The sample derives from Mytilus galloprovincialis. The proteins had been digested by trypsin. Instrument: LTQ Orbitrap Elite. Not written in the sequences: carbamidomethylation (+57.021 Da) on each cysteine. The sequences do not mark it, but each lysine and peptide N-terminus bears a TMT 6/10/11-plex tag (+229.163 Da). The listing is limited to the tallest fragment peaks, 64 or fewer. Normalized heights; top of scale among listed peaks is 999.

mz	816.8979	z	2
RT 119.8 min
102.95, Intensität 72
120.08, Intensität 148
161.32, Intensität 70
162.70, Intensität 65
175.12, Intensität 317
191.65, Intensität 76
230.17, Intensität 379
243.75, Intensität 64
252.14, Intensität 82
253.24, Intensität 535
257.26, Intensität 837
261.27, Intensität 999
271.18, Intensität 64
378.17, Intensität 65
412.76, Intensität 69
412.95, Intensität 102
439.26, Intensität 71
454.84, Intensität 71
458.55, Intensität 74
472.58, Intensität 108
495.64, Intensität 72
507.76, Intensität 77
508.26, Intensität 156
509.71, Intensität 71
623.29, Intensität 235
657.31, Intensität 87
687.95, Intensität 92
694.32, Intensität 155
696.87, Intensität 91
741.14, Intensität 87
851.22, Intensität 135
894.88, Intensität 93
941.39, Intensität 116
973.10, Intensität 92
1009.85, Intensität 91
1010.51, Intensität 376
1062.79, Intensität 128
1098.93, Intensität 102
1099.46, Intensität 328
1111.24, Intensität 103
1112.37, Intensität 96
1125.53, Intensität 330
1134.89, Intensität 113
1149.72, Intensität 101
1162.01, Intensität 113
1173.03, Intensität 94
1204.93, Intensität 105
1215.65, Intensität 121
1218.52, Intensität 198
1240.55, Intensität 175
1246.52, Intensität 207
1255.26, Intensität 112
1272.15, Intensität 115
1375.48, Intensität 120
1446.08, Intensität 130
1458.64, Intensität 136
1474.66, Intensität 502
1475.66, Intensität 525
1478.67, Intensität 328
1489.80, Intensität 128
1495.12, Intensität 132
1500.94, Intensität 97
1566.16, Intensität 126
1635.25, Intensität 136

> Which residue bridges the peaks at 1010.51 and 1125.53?
gap=115.02; residue=aspartate (D); residue mass=115.03

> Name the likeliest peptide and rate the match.
YDDACSTGFVIR 0.99

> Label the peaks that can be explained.
120.08 = imm F | 175.12 = y1+ | 230.17 = tag ion | 271.18 = y2-NH3+ | 508.26 = b2+ | 623.29 = b3+ | 694.32 = b4+ | 941.39 = b6+ | 1010.51 = y9+ | 1099.46 = b8+ | 1125.53 = y10+ | 1218.52 = a9+ | 1240.55 = y11+ | 1246.52 = b9+

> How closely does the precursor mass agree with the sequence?
Referenced to the computed m/z of 816.8981, the error is -0.2 ppm.

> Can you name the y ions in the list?
y1, y9, y10 and y11.